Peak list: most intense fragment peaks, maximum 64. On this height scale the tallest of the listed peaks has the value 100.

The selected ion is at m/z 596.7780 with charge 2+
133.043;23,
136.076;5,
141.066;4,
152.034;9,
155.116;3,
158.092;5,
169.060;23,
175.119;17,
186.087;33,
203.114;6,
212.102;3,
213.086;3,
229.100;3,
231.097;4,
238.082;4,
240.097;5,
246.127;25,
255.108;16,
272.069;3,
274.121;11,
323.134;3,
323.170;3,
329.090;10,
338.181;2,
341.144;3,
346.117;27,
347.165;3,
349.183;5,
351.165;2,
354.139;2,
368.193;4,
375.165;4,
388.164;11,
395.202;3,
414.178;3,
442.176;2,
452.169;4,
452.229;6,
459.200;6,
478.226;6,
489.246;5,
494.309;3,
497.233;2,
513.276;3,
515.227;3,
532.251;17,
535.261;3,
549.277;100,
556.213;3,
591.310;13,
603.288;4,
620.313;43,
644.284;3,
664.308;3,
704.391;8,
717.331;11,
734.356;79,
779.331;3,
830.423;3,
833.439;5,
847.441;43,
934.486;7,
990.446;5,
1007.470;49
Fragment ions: 175.12 = y1 +R; 338.18 = y2 +Y; 395.20 = y3 +G; 452.23 = y4 +G; 549.28 = y5 +P; 620.31 = y6 +A; 734.36 = y7 +N; 847.44 = y8 +L; 1007.47 = y9 +C[Carbamidomethyl]; 186.09 = b2 +GQ; 346.12 = b3 +C[Carbamidomethyl]; 459.20 = b4 +L; 644.28 = b6 +NA; 532.25 = y5-NH3; 603.29 = y6-NH3; 717.33 = y7-NH3; 990.45 = y9-NH3; 169.06 = b2-NH3; 329.09 = b3-NH3; 442.18 = b4-NH3; 556.21 = b5-NH3; 158.09 = a2; 212.10 = PGG internal; 246.13 = C[Carbamidomethyl]L-CO internal; 274.12 = C[Carbamidomethyl]L internal; 375.17 = PGGY internal; 388.16 = C[Carbamidomethyl]LN internal; 133.04 = imm(C(cam)); 136.08 = imm(Y)
Proposed peptide: GQC[Carbamidomethyl]LNAPGGYR
Chance of being right: 0.99
Molecular formula: C49H77N17O16S; Calculated monoisotopic mass: 1191.5455 Da; Error: -3.4 ppm; Share of listed intensity explained: 79%; Bonds covered: 9 of 10; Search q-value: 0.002; Residues the ladder does not order: G1-Q2

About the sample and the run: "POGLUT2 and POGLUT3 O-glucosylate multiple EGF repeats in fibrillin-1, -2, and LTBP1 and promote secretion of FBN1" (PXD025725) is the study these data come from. The sample was obtained from Homo sapiens. Experimental condition: strain: HEK293T; material: recombinant protein purified from conditioned medium; genotype: wild type; protein: FBN1 N-terminal fragment. Enzyme used for proteolysis: trypsin. Setup: Q Exactive, HCD.